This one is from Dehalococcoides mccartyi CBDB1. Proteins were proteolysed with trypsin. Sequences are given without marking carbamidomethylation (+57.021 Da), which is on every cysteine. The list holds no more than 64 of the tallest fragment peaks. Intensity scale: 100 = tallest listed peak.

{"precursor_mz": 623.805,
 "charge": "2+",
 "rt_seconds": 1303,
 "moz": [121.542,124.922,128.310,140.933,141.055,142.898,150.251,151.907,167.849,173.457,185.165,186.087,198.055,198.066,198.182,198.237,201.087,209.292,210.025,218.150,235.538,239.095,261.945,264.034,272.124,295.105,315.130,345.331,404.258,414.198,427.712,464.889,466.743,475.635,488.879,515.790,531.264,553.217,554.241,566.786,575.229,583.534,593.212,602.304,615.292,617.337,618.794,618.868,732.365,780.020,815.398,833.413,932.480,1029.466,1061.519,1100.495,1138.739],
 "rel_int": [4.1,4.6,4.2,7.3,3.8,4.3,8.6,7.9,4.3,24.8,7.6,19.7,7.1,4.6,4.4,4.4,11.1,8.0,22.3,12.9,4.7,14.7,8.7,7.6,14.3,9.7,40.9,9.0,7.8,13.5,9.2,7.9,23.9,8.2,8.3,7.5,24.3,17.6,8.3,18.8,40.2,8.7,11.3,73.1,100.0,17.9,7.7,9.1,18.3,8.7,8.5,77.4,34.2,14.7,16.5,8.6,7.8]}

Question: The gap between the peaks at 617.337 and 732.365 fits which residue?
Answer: The peaks are 115.028 apart, matching aspartate (D) with residue mass 115.027.

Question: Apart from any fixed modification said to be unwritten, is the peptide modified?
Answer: Yes, this peptide has carbamylation on the N-terminus.

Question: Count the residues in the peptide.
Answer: 11 residues.

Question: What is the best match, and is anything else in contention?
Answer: (carb)-AAEVTDNREAK, probability 85%; alternatively none of these, probability 15%

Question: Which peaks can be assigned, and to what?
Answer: 615.292 is precursor-NH3 2+ | 833.413 is y7 | 315.130 is b3 | 932.480 is y8 | 531.264 is y9 2+ | 466.743 is y8 2+ | 186.087 is b2 | 566.786 is y10 2+ | 732.365 is y6 | 617.337 is y5 | 1061.519 is y9 | 1029.466 is b9 | 414.198 is b4 | 218.150 is y2 | 201.087 is AE internal | 1100.495 is b10 | 815.398 is y7-H2O